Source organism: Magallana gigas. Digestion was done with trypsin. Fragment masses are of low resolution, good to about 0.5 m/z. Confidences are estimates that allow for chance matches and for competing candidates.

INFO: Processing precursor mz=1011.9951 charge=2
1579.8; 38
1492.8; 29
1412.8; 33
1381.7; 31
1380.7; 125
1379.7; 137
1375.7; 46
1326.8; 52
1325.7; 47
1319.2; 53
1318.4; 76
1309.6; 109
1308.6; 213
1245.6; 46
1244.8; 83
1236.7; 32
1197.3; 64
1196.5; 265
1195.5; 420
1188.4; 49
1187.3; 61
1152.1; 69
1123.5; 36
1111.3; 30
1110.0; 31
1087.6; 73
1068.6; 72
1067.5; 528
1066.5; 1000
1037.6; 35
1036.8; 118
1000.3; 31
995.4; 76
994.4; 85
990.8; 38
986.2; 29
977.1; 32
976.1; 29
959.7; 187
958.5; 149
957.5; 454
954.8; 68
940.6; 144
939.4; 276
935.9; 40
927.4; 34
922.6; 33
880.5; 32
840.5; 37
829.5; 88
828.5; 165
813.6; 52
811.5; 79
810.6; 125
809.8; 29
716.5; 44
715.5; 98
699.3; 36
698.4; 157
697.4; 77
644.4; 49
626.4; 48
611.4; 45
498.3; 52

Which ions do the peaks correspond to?
498.3 → y3
611.4 → y4
626.4 → b6-H2O
644.4 → b6
697.4 → b7-H2O
698.4 → y5 or b7-NH3
715.5 → b7
716.5 → b7 iso1
810.6 → b8-H2O
828.5 → b8
829.5 → b8 iso1
840.5 → y7
939.4 → b9-H2O
940.6 → b9-H2O iso1
957.5 → b9
958.5 → b9 iso1
1066.5 → y9
1067.5 → y9 iso1
1195.5 → y10
1196.5 → y10 iso1
1236.7 → b12-H2O
1308.6 → y11
1309.6 → y11 iso1
1325.7 → b13
1379.7 → y12
1380.7 → y12 iso1
1412.8 → b14
1492.8 → y13
1579.8 → y14

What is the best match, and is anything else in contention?
DSQLSLALEPEAASLYC(cam)R (confident, 99%)